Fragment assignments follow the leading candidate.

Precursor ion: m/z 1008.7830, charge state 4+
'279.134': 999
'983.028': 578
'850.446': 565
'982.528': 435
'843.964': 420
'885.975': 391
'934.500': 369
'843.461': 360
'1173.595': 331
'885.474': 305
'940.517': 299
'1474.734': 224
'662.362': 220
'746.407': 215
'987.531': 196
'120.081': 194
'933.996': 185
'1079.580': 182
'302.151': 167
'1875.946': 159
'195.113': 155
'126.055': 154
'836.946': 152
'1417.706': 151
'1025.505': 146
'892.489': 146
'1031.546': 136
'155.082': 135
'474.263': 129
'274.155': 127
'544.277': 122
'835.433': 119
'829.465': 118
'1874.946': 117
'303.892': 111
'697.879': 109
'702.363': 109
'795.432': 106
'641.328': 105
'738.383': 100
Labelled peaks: {"y2": 279.134, "y5": 544.277, "y6": 641.328, "y7": 738.383, "y8": 835.433, "y16 2+": 836.946, "y17 2+": 885.474, "y18 2+": 933.996, "y19 2+": 982.528, "y21 2+": 1079.580, "b2": 155.082, "b9": 850.446, "b12": 1173.595, "b14": 1417.706, "b15": 1474.734, "b19": 1874.946, "int. PP": 195.113, "int. PFG": 302.151, "Imm-F": 120.081, "y17 2+ M+1": 885.975, "y18 2+ M+1": 934.500, "y19 2+ M+1": 983.028, "b19 M+1": 1875.946}
First choice: GPYPPGPLAPPQ(deam)PFGPGFVPPPPPPPYGPGRIPPPPPAPY
Probability correct: 0.90
Could also be: none close
Elemental formula: C201H279N43O46
Bond coverage: 15 of 39
Source protein: Submaxillary gland androgen-regulated protein 3B (SMR3B, P02814)
Species: Homo sapiens
Neutral mass: 4031.103 Da

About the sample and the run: The biological material was derived from Homo sapiens. Sample conditions: material: stimulated saliva; extract: LysC and trypsin digest; method: nano-LC C18 reversed phase, Q Exactive HF, top12 DDA HCD. Acquired with HCD fragmentation.